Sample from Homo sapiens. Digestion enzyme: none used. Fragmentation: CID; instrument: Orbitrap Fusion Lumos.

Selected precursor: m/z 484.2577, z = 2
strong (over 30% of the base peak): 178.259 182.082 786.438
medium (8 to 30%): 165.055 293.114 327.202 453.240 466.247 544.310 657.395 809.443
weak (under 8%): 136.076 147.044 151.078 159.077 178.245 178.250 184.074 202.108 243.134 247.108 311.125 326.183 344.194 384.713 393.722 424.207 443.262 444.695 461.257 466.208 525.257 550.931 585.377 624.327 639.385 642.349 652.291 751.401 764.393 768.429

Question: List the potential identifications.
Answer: GTGKVTLEY (0.99)

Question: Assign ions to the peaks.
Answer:
136.076,immonium Y
159.077,b2
182.082,y1
243.134,internal LE
293.114,y2-H2O
311.125,y2
326.183,b4-H2O
344.194,b4
384.713,b8-H2O 2+
393.722,b8 2+
424.207,y3
443.262,b5
525.257,y4
544.310,b6
624.327,y5
639.385,b7-H2O
657.395,b7
768.429,b8-H2O
786.438,b8
809.443,y7

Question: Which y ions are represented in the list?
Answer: y1, y2, y3, y4, y5 and y7.

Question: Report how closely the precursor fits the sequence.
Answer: The theoretical value, m/z 484.2584, yields a relative error of -1.4 ppm.